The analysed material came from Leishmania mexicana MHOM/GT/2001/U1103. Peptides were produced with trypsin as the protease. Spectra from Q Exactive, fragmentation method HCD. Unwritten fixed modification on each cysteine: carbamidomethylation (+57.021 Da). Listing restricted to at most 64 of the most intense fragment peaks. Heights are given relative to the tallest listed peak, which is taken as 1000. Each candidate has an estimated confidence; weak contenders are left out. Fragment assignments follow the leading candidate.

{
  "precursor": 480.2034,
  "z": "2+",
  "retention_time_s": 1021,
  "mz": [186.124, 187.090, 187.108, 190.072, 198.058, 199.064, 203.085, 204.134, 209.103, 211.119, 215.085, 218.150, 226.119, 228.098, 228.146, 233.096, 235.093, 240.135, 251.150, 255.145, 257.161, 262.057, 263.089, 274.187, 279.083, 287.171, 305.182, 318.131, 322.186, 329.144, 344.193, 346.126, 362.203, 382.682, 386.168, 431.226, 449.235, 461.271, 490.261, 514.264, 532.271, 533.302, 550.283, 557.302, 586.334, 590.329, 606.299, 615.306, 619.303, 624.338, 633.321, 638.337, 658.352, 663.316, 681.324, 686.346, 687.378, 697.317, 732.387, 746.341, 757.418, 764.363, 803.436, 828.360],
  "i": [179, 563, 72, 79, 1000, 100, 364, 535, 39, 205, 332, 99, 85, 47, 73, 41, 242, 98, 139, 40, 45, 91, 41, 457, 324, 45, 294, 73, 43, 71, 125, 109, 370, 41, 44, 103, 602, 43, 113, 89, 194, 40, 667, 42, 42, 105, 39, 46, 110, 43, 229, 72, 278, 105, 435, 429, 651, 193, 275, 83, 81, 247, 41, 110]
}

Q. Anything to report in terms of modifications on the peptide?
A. Yes (oxidation on M2).

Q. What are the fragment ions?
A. 186.124 = y2-H2O, 187.108 = y2-NH3, 204.134 = y2, 215.085 = b2-CH4SO, 279.083 = b2, 287.171 = y3-H2O, 305.182 = y3, 344.193 = y4-H2O, 346.126 = b3-CH4SO, 362.203 = y4, 431.226 = y5-H2O, 449.235 = y5, 532.271 = y6-H2O, 550.283 = y6, 663.316 = y7-H2O, 681.324 = y7, 764.363 = y8-CH4SO, 828.360 = y8

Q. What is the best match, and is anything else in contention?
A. MM[Oxidation]MTSGTGK
Conf.: 0.95
Probable second peptide in the scan: ARLESEVR, charge 2, m/z 480.27; its peaks: 228.146 = b2, 274.187 = y2, 490.261 = y4, 557.302 = b5, 619.303 = y5, 686.346 = b6, 732.387 = y6